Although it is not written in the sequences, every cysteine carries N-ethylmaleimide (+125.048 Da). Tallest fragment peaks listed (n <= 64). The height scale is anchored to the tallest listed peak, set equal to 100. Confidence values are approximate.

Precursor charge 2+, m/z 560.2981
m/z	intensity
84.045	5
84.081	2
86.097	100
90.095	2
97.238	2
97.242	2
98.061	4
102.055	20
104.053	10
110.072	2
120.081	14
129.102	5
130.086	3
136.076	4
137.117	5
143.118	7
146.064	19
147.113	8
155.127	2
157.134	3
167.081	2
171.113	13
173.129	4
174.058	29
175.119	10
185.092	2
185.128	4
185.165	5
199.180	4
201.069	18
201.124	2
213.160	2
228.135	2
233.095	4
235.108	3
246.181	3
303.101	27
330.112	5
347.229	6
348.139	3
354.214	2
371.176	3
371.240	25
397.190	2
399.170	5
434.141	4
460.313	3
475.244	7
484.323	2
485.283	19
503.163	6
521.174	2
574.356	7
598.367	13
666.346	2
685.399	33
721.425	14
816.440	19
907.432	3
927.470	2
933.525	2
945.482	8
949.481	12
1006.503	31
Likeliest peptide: LGCFNLTVK [firm]
Calculated mass: 1118.5794 Da; Mass error: +2.0 ppm; Intensity explained: 41%; Backbone bonds with an ion: 8 of 8; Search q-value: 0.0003; Residues the ladder does not order: none
Peak assignments: immonium L/I (86.10); y8+ (1006.50); immonium F (120.08); y6+ (721.43); b2+ (171.11); y7+ (949.48); y1+ (147.11); y5+ (574.36); y7++ (475.24); a2+ (143.12); y3+ (347.23); b3+ (399.17); y1-H2O+ (129.10); y2+ (246.18); y1-NH3+ (130.09); y4+ (460.31); a3+ (371.18); immonium K-NH3 (84.08)

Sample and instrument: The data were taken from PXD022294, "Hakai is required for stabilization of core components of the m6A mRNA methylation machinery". Organism(s): Drosophila melanogaster. The study asks how the E3 ubiquitin ligase Hakai contributes to the m6A mRNA methyltransferase complex in Drosophila S2R+ cells. Proteome analyses compared Hakai-depleted cells with lacZ dsRNA control cells using SILAC forward and reverse label swaps, and label-free proteomes were acquired for control knockdowns. Sample conditions: strain: S2R+; material: cells; silac mix: Hakai knockdown (heavy) vs lacZ control knockdown (light), forward. Digest: trypsin. MS/MS on Q Exactive Plus, fragmentation by HCD.